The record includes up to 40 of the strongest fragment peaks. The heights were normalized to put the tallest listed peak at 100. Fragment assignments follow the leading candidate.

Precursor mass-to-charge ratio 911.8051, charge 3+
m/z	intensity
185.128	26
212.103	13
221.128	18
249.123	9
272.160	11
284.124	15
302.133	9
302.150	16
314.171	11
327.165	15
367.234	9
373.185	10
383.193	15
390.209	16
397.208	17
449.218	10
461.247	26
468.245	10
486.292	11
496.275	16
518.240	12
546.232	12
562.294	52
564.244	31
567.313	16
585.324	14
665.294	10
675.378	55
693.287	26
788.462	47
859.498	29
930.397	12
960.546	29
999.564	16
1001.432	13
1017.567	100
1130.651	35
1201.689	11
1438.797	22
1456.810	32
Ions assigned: 390.21: y3; 461.25: y4; 562.29: y5; 675.38: y6; 788.46: y7; 859.50: y8; 960.55: y9; 1017.57: y10; 1130.65: y11; 1201.69: y12; 1456.81: y15; 185.13: b2; 314.17: b3; 585.32: b6; 373.19: y3-NH3; 999.56: y10-H2O; 1438.80: y15-H2O; 397.21: b4-H2O; 496.28: b5-H2O; 567.31: b6-H2O; 272.16: internal-TVA; 284.12: internal-EPG; 302.13: internal-AET; 302.15: internal-PGF; 327.17: internal-PGTA; 449.22: internal-PGFF; 564.24: internal-PGFFD; 693.29: internal-PGFFDE
Match: LAETVAPGFFDEPGTAIGTAILTATNR (confidence 99%)
Modifications: none; Chemical formula: C122H193N31O40; Monoisotopic mass: 2732.4021 Da; Precursor error: -3.2 ppm; Cleavages seen: 14 of 26; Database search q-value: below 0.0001; Protein match: VWFA domain-containing protein (CT2278, Q8KA90); Position in protein: 165-191; Precursor neutral mass: 2732.393 Da; Order not fixed by the main ion series: L1-A2, T4-A6, P7-E12, P13-T15, T25-R27

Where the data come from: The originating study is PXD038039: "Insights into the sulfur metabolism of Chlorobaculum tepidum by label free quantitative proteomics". In terms of species, the sample is from Chlorobaculum tepidum TLS. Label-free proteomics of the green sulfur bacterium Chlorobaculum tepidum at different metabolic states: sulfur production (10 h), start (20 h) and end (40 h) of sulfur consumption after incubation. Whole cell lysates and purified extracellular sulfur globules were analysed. Recorded for this sample: material: whole cell lysate; time: 20 hours post incubation. The enzyme used for digestion was trypsin. Peptide fragmentation: HCD.